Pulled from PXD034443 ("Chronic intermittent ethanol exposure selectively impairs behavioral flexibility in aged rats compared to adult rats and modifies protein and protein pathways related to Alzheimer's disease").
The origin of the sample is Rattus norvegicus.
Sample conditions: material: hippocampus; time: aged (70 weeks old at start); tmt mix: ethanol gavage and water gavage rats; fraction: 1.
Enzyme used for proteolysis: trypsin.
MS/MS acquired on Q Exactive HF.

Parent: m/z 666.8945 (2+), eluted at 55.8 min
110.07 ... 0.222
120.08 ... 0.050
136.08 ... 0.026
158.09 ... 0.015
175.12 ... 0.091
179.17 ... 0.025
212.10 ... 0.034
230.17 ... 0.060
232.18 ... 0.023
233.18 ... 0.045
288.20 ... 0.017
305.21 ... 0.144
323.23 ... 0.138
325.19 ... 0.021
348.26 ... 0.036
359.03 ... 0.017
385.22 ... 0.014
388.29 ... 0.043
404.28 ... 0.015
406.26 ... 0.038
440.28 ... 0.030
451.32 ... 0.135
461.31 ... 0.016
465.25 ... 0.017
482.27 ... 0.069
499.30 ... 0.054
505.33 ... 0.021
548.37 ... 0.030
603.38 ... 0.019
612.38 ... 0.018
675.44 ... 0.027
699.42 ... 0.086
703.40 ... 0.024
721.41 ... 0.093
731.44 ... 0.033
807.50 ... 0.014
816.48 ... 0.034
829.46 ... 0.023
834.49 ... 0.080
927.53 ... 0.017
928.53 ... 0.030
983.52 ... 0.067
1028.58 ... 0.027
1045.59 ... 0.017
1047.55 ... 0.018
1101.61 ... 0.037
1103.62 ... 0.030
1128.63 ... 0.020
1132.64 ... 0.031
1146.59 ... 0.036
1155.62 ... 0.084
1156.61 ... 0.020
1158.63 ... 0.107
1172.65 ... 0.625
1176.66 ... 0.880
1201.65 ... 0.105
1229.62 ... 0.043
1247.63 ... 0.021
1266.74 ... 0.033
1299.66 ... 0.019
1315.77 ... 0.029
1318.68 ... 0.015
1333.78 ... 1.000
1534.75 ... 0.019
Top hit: (+304.21)-TVESLPNLR
Certainty: 90%
PTMs: a TMTpro tag on the N-terminus | Chemical formula: C52[13C]7H102N14[15N]2O18 | Calculated mass: 1331.7734 Da | Error: +0.8 ppm | Share of listed intensity explained: 16% | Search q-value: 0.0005 | From protein: Leucine-rich repeat neuronal protein 1 (Lrrn1, Q32Q07) | Residues the ladder does not order: P6-N7
Peak identities: 158.09 [y1-NH3] | 175.12 [y1] | 288.20 [y2] | 305.21 [cleaved tag] | 385.22 [y3-NH3] | 406.26 [b1] | 482.27 [y4-NH3] | 499.30 [y4] | 505.33 [b2] | 612.38 [y5] | 699.42 [y6] | 703.40 [b4-H2O] | 721.41 [b4] | 816.48 [b5-H2O] | 834.49 [b5] | 927.53 [y8] | 1045.59 [b7]